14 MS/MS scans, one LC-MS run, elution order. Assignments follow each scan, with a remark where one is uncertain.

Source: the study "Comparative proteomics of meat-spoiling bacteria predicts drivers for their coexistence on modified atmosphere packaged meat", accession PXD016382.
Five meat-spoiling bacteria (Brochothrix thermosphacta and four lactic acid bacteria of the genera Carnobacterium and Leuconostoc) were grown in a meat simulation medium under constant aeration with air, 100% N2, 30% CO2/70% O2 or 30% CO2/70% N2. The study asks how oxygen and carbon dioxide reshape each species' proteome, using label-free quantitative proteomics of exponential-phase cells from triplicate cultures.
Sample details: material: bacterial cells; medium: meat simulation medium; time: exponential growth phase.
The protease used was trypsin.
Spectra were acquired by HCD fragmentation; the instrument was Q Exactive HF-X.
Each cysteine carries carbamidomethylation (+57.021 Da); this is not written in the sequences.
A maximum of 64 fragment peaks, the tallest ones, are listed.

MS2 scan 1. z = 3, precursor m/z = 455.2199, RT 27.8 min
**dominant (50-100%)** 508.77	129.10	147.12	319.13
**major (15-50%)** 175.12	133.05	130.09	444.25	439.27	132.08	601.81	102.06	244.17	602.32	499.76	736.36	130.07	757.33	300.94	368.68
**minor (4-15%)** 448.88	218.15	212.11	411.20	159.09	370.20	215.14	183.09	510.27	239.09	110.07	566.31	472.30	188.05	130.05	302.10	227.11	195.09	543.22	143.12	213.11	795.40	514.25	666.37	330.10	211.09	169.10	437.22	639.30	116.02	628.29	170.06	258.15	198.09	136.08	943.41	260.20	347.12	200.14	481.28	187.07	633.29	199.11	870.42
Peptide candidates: {"CWENRNENIK with an M+1 precursor": "near certain, 99%"}
Mods: only the fixed ones
Labelled peaks:
  147.12 y1
  260.20 y2
  444.25 y7²⁺
  508.77 y8²⁺
  601.81 y9²⁺
  347.12 b2
  129.10 y1-H2O
  130.09 y1-NH3
  499.76 y8-H2O²⁺
  543.22 b8-H2O²⁺
  133.05 a1
  319.13 a2
  448.88 parent-H2O³⁺
  102.06 imm(E)
  159.09 imm(W)

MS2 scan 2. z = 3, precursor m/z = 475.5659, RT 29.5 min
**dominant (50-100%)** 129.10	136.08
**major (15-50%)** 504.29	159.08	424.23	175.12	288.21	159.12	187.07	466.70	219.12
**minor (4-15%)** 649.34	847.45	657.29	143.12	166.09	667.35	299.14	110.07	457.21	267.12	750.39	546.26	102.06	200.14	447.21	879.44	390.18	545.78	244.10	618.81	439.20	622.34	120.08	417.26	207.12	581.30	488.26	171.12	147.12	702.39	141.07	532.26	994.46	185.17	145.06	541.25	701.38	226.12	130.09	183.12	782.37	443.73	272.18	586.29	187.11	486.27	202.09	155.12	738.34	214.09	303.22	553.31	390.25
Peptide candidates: {"AKGSSDET[Dehydrated]YSELR": "toss-up, 55%", "AKGSSDE[Dehydrated]TYSELR": "long shot, 25%", "none of these": "long shot, 20%"}
These differ only in where the modification sits.
Labelled peaks under the best match:
  175.12 y1
  288.21 y2
  417.26 y3
  504.29 y4
  667.35 y5
  750.39 y6
  879.44 y7
  994.46 y8
  541.25 y9²⁺
  390.18 y10³⁺
  200.14 b2
  546.26 b6
  486.27 y4-H2O
  649.34 y5-H2O
  183.12 b2-NH3
  120.08 b3-H2O²⁺
  207.12 b5-H2O²⁺
  657.29 b7-H2O
  102.06 imm(E)
  136.08 imm(Y)

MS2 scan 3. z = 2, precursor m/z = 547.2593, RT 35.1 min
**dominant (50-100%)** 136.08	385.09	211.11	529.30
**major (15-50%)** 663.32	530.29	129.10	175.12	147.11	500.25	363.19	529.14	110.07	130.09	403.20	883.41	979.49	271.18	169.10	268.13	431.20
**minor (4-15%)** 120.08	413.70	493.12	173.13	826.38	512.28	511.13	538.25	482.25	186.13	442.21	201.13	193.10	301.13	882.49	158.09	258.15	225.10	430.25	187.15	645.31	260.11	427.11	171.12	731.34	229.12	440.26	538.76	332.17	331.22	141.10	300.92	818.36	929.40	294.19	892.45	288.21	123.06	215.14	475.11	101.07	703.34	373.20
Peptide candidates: {"LN[Ammonia-loss]GYYHSEK": "likely, 75%", "none of these": "long shot, 25%"}
Labelled peaks:
  147.11 y1
  363.19 y3
  500.25 y4
  663.32 y5
  332.17 y5²⁺
  826.38 y6
  413.70 y6²⁺
  883.41 y7
  442.21 y7²⁺
  211.11 b2
  268.13 b3
  431.20 b4
  818.36 b7
  129.10 y1-H2O
  130.09 y1-NH3
  258.15 y2-H2O
  482.25 y4-H2O
  193.10 b2-H2O
  403.20 a4
  538.25 parent-H2O²⁺
  225.10 int(HS)
  301.13 int(YH)
  110.07 imm(H)
  136.08 imm(Y)

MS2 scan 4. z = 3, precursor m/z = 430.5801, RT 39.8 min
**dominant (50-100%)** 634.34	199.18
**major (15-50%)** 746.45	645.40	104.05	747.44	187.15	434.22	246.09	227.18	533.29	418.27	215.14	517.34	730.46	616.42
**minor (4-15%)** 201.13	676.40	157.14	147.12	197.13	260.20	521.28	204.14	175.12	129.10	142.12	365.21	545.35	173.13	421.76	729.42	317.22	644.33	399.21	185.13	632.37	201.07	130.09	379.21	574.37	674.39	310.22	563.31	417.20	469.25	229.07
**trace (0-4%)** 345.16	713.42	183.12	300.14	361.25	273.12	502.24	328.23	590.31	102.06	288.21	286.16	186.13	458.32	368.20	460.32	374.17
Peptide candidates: {"KNQMLESGLIR with an M+1 precursor": "likely, 75%", "none of these": "long shot, 25%"}
Labelled peaks:
  175.12 y1
  288.21 y2
  458.32 y4
  545.35 y5
  674.39 y6
  102.06 imm(E)
  104.05 imm(M)

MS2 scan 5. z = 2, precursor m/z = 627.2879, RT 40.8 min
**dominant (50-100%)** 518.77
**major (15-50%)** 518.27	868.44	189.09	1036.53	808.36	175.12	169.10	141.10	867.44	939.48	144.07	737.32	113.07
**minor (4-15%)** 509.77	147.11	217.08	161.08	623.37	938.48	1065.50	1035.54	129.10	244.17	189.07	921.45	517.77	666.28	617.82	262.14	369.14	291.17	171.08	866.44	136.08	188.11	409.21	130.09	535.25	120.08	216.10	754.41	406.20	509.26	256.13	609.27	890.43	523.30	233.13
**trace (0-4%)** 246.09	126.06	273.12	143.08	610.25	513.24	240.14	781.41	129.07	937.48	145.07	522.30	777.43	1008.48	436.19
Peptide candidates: {"GMGSLAAMEN[Deamidated]GSK": "near certain, 99%"}
Mods: deamidation on N10
Labelled peaks:
  147.11 y1
  291.17 y3
  406.20 y4
  535.25 y5
  666.28 y6
  737.32 y7
  808.36 y8
  921.45 y9
  1008.48 y10
  1065.50 y11
  189.07 b2
  246.09 b3
  129.10 y1-H2O
  130.09 y1-NH3
  161.08 a2

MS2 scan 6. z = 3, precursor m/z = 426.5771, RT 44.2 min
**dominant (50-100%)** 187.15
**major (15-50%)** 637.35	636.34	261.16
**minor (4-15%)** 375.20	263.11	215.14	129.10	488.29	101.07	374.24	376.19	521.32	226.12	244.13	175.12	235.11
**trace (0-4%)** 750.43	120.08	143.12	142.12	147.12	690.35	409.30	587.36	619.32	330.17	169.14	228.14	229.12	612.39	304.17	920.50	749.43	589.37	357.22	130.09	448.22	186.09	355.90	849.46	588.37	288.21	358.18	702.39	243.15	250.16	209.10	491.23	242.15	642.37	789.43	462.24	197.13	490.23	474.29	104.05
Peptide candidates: {"IDKAFDVLAER with an M+1 precursor": "very likely, 90%"}
Mods: none
Labelled peaks:
  175.12 y1
  304.17 y2
  375.20 y3
  488.29 y4
  587.36 y5
  702.39 y6
  849.46 y7
  920.50 y8
  229.12 b2
  357.22 b3
  690.35 b6
  789.43 b7
  358.18 y3-NH3
  120.08 imm(F)

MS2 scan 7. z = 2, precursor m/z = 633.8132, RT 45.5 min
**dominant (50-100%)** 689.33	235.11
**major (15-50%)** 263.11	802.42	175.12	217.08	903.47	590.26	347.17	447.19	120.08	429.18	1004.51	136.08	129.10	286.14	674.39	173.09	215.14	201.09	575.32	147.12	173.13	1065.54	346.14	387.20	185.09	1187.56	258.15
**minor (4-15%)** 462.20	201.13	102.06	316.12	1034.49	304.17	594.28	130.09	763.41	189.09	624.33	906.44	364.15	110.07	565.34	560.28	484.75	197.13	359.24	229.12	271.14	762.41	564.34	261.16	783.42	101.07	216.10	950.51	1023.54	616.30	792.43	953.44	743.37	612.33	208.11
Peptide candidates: {"DFTTIVQN[Deamidated]GDR": "near certain, 99%"}
Mods: deamidation on N8
Labelled peaks:
  175.12 y1
  347.17 y3
  462.20 y4
  590.26 y5
  689.33 y6
  802.42 y7
  903.47 y8
  1004.51 y9
  263.11 b2
  364.15 b3
  346.14 b3-H2O
  447.19 b4-H2O
  560.28 b5-H2O
  235.11 a2
  197.13 int(TI-H2O)
  215.14 int(TI)
  101.07 imm(Q)
  120.08 imm(F)

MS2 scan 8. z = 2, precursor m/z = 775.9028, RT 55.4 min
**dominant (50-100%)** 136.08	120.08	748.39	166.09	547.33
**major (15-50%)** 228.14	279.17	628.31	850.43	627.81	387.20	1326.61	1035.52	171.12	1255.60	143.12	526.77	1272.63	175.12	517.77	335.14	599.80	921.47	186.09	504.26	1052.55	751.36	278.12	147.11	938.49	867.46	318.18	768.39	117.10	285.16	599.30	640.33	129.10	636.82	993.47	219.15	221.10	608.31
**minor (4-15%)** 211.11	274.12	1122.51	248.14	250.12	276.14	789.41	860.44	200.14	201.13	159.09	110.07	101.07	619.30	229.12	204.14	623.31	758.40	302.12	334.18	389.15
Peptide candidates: {"QFLNHQVANYGLF": "near certain, 99%"}
Mods: none
Labelled peaks:
  166.09 y1
  279.17 y2
  276.14 b2
  640.33 b5
  768.39 b6
  867.46 b7
  938.49 b8
  1052.55 b9
  526.77 b9²⁺
  608.31 b10²⁺
  1272.63 b11
  636.82 b11²⁺
  623.31 b5-NH3
  751.36 b6-NH3
  850.43 b7-NH3
  921.47 b8-NH3
  1035.52 b9-NH3
  517.77 b9-H2O²⁺
  599.30 b10-H2O²⁺
  599.80 b10-NH3²⁺
  1255.60 b11-NH3
  627.81 b11-H2O²⁺
  628.31 b11-NH3²⁺
  101.07 a1
  248.14 a2
  143.12 int(VA-CO)
  171.12 int(VA)
  186.09 int(AN)
  200.14 int(LN-CO)
  221.10 int(YG)
  228.14 int(LN)
  250.12 int(NY-CO)
  278.12 int(NY)
  285.16 int(VAN)
  334.18 int(YGL)
  335.14 int(NYG)
  110.07 imm(H)
  120.08 imm(F)
  136.08 imm(Y)

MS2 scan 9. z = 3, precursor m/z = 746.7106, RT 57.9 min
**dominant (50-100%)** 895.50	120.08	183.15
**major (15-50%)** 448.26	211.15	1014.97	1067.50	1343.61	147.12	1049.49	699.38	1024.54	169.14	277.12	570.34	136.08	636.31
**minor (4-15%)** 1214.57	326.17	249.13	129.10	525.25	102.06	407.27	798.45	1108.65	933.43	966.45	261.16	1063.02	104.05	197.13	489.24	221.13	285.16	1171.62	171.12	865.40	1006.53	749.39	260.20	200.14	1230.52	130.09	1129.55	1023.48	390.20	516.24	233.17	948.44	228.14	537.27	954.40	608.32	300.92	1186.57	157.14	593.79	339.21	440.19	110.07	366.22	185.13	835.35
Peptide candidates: {"IGMYRDETTFEPVEYFIK": "near certain, 99%"}
Mods: none
Labelled peaks:
  147.12 y1
  260.20 y2
  407.27 y3
  570.34 y4
  699.38 y5
  798.45 y6
  895.50 y7
  448.26 y7²⁺
  1024.54 y8
  1171.62 y9
  1063.02 y17²⁺
  171.12 b2
  865.40 b7
  966.45 b8
  1067.50 b9
  1214.57 b10
  1343.61 b11
  129.10 y1-H2O
  130.09 y1-NH3
  948.44 b8-H2O
  1049.49 b9-H2O
  525.25 b9-H2O²⁺
  1186.57 a10
  169.14 int(PV-CO)
  197.13 int(PV)
  221.13 int(TF-CO)
  233.17 int(FI-CO)
  249.13 int(TF)
  261.16 int(FI)
  277.12 int(FE)
  326.17 int(EPV)
  440.19 int(EYF)
  489.24 int(PVEY)
  102.06 imm(E)
  104.05 imm(M)
  120.08 imm(F)
  136.08 imm(Y)

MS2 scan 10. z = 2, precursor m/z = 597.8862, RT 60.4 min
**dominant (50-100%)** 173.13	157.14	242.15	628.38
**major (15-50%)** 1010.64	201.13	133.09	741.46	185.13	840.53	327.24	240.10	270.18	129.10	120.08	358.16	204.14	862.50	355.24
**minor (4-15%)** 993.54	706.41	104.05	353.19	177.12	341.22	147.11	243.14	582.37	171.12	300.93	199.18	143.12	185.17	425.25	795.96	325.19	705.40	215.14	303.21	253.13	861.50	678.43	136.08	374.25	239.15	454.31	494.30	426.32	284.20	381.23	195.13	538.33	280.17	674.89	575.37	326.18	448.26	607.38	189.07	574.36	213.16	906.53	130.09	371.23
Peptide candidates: {"AIGLVLPS[Formyl]LVGK": "very likely, 85%", "none of these": "long shot, 15%"}
Mods: formylation on S8
Labelled peaks:
  147.11 y1
  204.14 y2
  303.21 y3
  628.38 y6
  741.46 y7
  371.23 y7²⁺
  840.53 y8
  1010.64 y10
  185.13 b2
  242.15 b3
  355.24 b4
  454.31 b5
  129.10 y1-H2O
  130.09 y1-NH3
  157.14 a2
  327.24 a4
  426.32 a5
  143.12 int(IG-CO)
  171.12 int(IG)
  185.17 int(LV-CO)
  213.16 int(LV)
  270.18 int(GLV)
  284.20 int(IGL)
  326.18 int(LPS[Formyl])
  425.25 int(VLPS[Formyl])

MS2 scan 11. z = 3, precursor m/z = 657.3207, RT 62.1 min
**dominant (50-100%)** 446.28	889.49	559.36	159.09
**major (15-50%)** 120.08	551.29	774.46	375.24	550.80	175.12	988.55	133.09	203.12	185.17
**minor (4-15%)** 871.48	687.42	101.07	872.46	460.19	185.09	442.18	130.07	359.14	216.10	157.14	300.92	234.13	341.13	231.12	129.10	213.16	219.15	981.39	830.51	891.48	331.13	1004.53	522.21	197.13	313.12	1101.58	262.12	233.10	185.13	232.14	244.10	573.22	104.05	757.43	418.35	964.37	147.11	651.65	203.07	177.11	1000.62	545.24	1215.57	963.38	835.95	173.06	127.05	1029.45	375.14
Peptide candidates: {"GDWTMENFVDSQIASIR with an M+1 precursor": "near certain, 99%"}
Mods: none
Labelled peaks:
  175.12 y1
  375.24 y3
  446.28 y4
  559.36 y5
  687.42 y6
  774.46 y7
  889.49 y8
  988.55 y9
  173.06 b2
  359.14 b3
  460.19 b4
  981.39 b8
  757.43 y7-NH3
  871.48 y8-H2O
  872.46 y8-NH3
  341.13 b3-H2O
  442.18 b4-H2O
  573.22 b5-H2O
  963.38 b8-H2O
  964.37 b8-NH3
  157.14 int(IA-CO)
  185.13 int(IA)
  203.07 int(DS)
  216.10 int(SQ)
  233.10 int(TM)
  234.13 int(NF-CO)
  244.10 int(EN)
  262.12 int(NF)
  313.12 int(DSQ-H2O)
  331.13 int(DSQ)
  375.14 int(MEN)
  522.21 int(MENF)
  101.07 imm(Q)
  104.05 imm(M)
  120.08 imm(F)
  159.09 imm(W)

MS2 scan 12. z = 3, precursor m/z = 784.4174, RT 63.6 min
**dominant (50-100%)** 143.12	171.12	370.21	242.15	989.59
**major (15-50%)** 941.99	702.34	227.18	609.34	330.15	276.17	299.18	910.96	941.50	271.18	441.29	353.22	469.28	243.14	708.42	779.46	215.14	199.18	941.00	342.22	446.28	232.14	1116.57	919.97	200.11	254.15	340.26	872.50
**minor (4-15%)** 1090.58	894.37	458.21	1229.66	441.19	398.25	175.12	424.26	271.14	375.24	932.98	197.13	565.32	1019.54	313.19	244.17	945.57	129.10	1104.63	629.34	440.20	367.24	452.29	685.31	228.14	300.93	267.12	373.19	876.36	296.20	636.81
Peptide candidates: {"AVAAGVPGVVVDGMDPLAVYAVTR plus an aluminium ion in place of three protons (+23.958 Da), site not determined": "very likely, 90%"}
Labelled peaks:
  175.12 y1
  276.17 y2
  375.24 y3
  446.28 y4
  609.34 y5
  708.42 y6
  989.59 y9
  1104.63 y10
  941.99 y18²⁺
  171.12 b2
  242.15 b3
  313.19 b4
  370.21 b5
  469.28 b6
  1116.57 b13
  932.98 y18-H2O²⁺
  143.12 a2
  342.22 a5
  441.29 a6
  197.13 int(VP)
  200.11 int(AAG)
  228.14 int(AGV)
  254.15 int(GVP)
  299.18 int(VAAG)
  353.22 int(VPGV)
  452.29 int(PGVVV)

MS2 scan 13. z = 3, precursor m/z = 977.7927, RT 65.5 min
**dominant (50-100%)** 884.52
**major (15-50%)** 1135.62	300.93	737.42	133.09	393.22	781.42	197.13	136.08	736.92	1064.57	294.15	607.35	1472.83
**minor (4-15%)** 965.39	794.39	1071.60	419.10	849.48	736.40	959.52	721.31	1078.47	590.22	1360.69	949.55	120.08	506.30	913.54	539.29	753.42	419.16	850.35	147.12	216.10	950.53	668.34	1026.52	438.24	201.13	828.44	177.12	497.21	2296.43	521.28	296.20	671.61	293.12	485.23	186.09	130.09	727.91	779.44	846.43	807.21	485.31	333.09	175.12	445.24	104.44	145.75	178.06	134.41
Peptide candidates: {"EAYEDLEDIADGCQSVANTLETIVM[Oxidation]K with an M+1 precursor": "likely, 75%", "EAYEDLEDIADGCQ[Deamidated]SVANTLETIVM[Oxidation]K": "long shot, 20%"}
Deamidation and a 13C precursor both add about 1 Da.
Labelled peaks under the best match:
  147.12 y1
  294.15 y2
  393.22 y3
  506.30 y4
  607.35 y5
  736.40 y6
  849.48 y7
  950.53 y8
  1064.57 y9
  1135.62 y10
  721.31 b6
  850.35 b7
  965.39 b8
  1078.47 b9
  130.09 y1-NH3
  590.22 b5-H2O
  445.24 int(TLET)
  136.08 imm(Y)

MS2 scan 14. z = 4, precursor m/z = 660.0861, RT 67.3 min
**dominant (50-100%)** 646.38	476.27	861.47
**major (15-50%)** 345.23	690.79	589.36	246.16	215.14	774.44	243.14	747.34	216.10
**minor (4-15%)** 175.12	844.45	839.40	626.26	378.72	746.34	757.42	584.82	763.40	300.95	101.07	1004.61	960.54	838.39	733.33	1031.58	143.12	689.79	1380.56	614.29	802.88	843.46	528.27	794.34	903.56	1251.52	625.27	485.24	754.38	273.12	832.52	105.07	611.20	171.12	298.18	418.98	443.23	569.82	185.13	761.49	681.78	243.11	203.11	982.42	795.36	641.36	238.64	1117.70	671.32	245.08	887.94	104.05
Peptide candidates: {"IENQEGVDNIDEILAVSQGLMVAR plus an aluminium ion in place of three protons (+23.958 Da), site not determined": "very likely, 90%"}
Labelled peaks:
  175.12 y1
  246.16 y2
  345.23 y3
  476.27 y4
  238.64 y4²⁺
  589.36 y5
  646.38 y6
  774.44 y7
  861.47 y8
  960.54 y9
  1031.58 y10
  763.40 y14²⁺
  243.14 b2
  485.24 b4
  614.29 b5
  1251.52 b11
  1380.56 b12
  757.42 y7-NH3
  843.46 y8-H2O
  844.45 y8-NH3
  754.38 y14-H2O²⁺
  982.42 b9-NH3
  215.14 a2
  143.12 int(AV-CO)
  171.12 int(AV)
  185.13 int(LA)
  216.10 int(SQ)
  243.11 int(NQ)
  273.12 int(SQG)
  101.07 imm(Q)
  104.05 imm(M)